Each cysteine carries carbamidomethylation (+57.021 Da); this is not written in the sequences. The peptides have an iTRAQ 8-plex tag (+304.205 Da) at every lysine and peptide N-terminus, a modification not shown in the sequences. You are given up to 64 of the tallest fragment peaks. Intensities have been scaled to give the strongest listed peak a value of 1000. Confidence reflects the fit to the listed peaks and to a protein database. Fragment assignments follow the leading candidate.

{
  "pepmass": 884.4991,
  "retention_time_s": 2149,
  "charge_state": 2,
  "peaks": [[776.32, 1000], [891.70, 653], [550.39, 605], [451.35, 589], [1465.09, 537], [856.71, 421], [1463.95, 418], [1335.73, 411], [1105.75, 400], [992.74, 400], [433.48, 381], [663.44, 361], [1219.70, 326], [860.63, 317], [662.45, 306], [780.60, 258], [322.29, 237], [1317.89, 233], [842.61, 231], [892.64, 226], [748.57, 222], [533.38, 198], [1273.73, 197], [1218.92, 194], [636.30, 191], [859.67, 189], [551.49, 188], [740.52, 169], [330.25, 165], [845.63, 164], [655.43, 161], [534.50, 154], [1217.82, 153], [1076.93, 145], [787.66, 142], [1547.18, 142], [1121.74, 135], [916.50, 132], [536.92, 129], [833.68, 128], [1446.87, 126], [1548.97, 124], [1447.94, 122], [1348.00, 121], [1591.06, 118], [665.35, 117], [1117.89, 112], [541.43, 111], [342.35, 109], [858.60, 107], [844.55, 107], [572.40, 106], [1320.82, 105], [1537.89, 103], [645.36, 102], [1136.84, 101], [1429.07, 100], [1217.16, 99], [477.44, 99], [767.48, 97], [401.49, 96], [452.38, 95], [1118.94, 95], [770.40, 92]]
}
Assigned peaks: 451.35 [y_1+], 550.39 [y_2+], 665.35 [y_3+], 891.70 [y_5+], 992.74 [y_6+], 1105.75 [y_7+], 1335.73 [y_9+], 663.44 [b_3+], 776.32 [b_4+], 533.38 [y_2-NH3+], 1217.82 [y_8-NH3+], 645.36 [b_3-H2O+], 859.67 [b_5-H2O+], 748.57 [a_4+], 433.48 [b_1+ or y_1-H2O+], 1317.89 [b_9+ or y_9-H2O+], 452.38 [y_1+ iso1], 551.49 [y_2+ iso1], 892.64 [y_5+ iso1]
Rank 1: QTELTPEDVK, 99%
Calculated mass: 1766.9876 Da
Precursor mass error: -2.2 ppm
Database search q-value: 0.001
Measured neutral mass: 1766.984 Da
Stretches of unproven order: T2-E3, P6-E7

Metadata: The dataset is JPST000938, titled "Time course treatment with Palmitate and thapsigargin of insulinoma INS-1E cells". The biological source of the sample is Rattus rattus. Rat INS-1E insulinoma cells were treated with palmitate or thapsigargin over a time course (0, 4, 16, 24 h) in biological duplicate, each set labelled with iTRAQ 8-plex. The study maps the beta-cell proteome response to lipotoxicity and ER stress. Recorded for this sample: material: INS-1E insulinoma cells; strain: INS-1E. Proteins were cut into peptides with trypsin. Acquisition: CID on LTQ Orbitrap Velos. The fragment scans are low resolution (about ±0.5 m/z).